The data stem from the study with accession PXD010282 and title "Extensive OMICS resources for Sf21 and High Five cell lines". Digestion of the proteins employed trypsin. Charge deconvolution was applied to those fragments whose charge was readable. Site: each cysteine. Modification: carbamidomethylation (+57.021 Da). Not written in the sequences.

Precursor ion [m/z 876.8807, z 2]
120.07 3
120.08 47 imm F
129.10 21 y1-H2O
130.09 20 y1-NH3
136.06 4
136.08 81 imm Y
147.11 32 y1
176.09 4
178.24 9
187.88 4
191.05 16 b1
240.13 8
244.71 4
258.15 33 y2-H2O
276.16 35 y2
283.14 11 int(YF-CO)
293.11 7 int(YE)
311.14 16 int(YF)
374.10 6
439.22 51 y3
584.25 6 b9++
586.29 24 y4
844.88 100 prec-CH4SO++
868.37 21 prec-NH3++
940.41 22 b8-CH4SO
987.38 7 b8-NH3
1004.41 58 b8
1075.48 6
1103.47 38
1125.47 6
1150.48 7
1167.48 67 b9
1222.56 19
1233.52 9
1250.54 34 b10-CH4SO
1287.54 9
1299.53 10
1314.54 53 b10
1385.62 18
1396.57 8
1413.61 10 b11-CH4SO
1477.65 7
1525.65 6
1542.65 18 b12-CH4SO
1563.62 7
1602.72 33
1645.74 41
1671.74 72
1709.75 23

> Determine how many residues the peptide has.
13 residues long.

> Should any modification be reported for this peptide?
Yes, the peptide is modified: carbamylation on the N-terminus and oxidation on M1.

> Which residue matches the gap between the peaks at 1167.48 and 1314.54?
Subtraction gives 147.06, which matches the residue mass of phenylalanine (F) (147.07).

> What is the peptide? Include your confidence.
- [+43.0058]-M[+15.9949]EAAREEQYFYEK 90%

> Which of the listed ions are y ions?
y1, y2, y3 and y4.

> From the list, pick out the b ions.
b1, b8, b9 and b10.